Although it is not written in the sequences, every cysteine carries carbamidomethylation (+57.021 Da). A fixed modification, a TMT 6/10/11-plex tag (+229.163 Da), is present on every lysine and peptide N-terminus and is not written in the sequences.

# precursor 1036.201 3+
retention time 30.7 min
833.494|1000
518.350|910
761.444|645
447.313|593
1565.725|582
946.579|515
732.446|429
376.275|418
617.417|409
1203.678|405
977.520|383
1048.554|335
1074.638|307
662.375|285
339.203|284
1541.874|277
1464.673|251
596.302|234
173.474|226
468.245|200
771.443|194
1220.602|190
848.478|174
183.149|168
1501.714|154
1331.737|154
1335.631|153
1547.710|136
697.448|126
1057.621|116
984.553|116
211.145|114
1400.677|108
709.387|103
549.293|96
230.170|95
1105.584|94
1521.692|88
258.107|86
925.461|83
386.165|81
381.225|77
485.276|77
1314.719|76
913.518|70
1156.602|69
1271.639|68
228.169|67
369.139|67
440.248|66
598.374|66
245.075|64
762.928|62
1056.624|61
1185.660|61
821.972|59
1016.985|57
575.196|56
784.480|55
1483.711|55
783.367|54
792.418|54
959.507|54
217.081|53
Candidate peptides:
1) TM(ox)ALVSEAGDDETPLQEQLTDVAAK 99%
Theoretical neutral mass: 3105.5793 Da; Intensity explained: 92%; Cleavages seen: 21 of 24; Precursor neutral mass: 3105.581 Da; Residues whose order the peaks leave open: T1-A3, P14-L15
Labelled peaks: 183.15 is int(PL-CO); 211.15 is int(PL); 217.08 is int(SE); 230.17 is intact tag; 245.08 is int(DE); 258.11 is int(QE); 339.20 is int(PLQ); 376.28 is y1+; 386.17 is int(QEQ); 440.25 is int(TPLQ); 447.31 is y2+; 468.25 is int(PLQE); 518.35 is y3+; 549.29 is b3+; 596.30 is int(PLQEQ); 598.37 is b4-CH4SO+; 617.42 is y4+; 662.38 is b4+; 697.45 is b5-CH4SO+; 709.39 is int(PLQEQL); 732.45 is y5+; 761.44 is b5+; 762.93 is y12-NH3++; 771.44 is y12++; 784.48 is b6-CH4SO+; 821.97 is y13++; 833.49 is y6+; 848.48 is b6+; 913.52 is b7-CH4SO+; 946.58 is y7+; 959.51 is b7-H2O+; 977.52 is b7+; 984.55 is b8-CH4SO+; 1048.55 is b8+; 1056.62 is y8-H2O+; 1074.64 is y8+; 1105.58 is b9+; 1156.60 is b10-CH4SO+; 1185.66 is y9-H2O+; 1203.68 is y9+; 1220.60 is b10+; 1271.64 is b11-CH4SO+; 1314.72 is y10-NH3+; 1331.74 is y10+; 1335.63 is b11+; 1400.68 is b12-CH4SO+; 1464.67 is b12+; 1501.71 is b13-CH4SO+; 1541.87 is y12+; 1547.71 is b13-H2O+; 1565.73 is b13+

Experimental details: Material from Chlamydomonas reinhardtii was analysed. Experimental condition: material: extracellular vesicles from culture medium. Enzyme: trypsin. The instrument in this experiment was Orbitrap Fusion; ions were fragmented by HCD.